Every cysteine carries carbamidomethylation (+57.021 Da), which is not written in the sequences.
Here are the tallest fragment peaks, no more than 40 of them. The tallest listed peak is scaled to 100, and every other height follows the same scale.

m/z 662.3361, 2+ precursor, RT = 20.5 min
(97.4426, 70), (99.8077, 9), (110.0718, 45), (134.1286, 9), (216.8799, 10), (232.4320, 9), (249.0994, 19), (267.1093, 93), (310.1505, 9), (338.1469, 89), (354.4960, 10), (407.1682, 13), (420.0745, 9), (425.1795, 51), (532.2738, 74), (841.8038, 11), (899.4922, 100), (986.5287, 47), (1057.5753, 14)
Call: (+42.01)-SHASPAAKPSNSK (90%)
Modifications: acetylation on the N-terminus | Matched intensity: 80% | Source protein: Peptidyl-prolyl cis-trans isomerase D (Ppid, Q9CR16) | Precursor neutral mass: 1322.658 Da | Stretches of unproven order: S1-H2, P5-K8, P9-K13
Fragment ions: 110.0718 [immonium H], 249.0994 [b2-H2O+], 267.1093 [b2+], 310.1505 [a3+], 338.1469 [b3+], 407.1682 [b4-H2O+], 425.1795 [b4+], 532.2738 [y5+], 899.4922 [y9+], 986.5287 [y10+], 1057.5753 [y11+]

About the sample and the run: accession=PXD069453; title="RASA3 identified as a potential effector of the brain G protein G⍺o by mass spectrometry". Source organism: Mus musculus. The protease used was trypsin. Run on Q Exactive Plus, fragmented with HCD.